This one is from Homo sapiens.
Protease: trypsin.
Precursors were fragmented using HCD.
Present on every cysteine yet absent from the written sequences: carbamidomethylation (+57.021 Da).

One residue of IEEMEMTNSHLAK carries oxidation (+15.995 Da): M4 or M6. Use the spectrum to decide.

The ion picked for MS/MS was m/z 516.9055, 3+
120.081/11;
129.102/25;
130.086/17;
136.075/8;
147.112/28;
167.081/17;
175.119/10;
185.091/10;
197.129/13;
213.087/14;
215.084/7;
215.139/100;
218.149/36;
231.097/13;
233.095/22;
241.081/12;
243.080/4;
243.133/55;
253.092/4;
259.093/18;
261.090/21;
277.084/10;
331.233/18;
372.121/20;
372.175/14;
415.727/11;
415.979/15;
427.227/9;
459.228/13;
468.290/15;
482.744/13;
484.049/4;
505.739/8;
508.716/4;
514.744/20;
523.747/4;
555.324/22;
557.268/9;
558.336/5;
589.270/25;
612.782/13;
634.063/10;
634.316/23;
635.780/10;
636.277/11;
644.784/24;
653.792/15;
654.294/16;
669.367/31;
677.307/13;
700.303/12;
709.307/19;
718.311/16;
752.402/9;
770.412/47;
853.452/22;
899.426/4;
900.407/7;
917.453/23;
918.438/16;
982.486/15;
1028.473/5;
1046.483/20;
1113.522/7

Answer: M6 (IEEMEM[+15.9949]TNSHLAK). What is seen for y8^2+ at 459.228, y8 at 917.453 and y9 at 1046.483 fits M6 and does not fit M4.

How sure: firm
Peaks accounted for: {"129.10": "y1-H2O", "130.09": "y1-NH3", "147.11": "y1", "215.14": "a2", "218.15": "y2", "231.10": "internal EE-CO", "233.10": "internal EM-CO", "241.08": "internal EE-H2O", "243.08": "internal EM-H2O", "243.13": "b2", "259.09": "internal EE", "261.09": "internal EM", "277.08": "internal EM[+15.9949]", "331.23": "y3", "372.18": "b3", "427.23": "y8-CH4SO^2+", "459.23": "y8^2+", "468.29": "y4", "514.74": "y9-H2O^2+", "523.75": "y9^2+", "555.32": "y5", "557.27": "y10-CH4SO^2+", "589.27": "y10^2+", "644.78": "y11-H2O^2+", "653.79": "y11^2+", "654.29": "y11^2+ iso1", "669.37": "y6", "709.31": "y12-H2O^2+", "718.31": "y12^2+", "752.40": "y7-H2O", "770.41": "y7", "853.45": "y8-CH4SO", "917.45": "y8", "982.49": "y9-CH4SO", "1028.47": "y9-H2O", "1046.48": "y9"}